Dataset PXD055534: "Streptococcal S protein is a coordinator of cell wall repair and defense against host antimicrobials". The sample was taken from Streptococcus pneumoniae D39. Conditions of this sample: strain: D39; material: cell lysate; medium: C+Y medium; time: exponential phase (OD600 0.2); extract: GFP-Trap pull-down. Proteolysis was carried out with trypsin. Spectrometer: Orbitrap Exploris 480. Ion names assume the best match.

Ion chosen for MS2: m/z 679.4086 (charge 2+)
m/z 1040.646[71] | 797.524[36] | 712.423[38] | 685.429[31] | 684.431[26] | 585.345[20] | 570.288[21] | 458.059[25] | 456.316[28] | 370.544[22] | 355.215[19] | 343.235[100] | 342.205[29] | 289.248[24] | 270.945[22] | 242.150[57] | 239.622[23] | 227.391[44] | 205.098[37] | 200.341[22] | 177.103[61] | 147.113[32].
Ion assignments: y1 +K (147.113) | y3 +PV (343.235) | y4 +I (456.316) | y6 +VE (684.431) | y7 +I (797.524) | y10 +GSV (1040.646) | b2 +GF (205.098) | a2 (177.103) | internal IVE (342.205)
Interpretation: GFLGSVIVEIPVK, 99%
PTMs: none
Elemental formula: C65H108N14O17
Monoisotopic mass: 1356.8017 Da
Mass error: +0.7 ppm
Share of listed intensity explained: 53%
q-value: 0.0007
From protein: FeS assembly protein SufD (sufD, A0A0H2ZMP6)
Protein's organism: Streptococcus pneumoniae
Neutral mass: 1356.803 Da
Order not fixed by the main ion series: G1-F2, G4-V6, V8-E9, P11-V12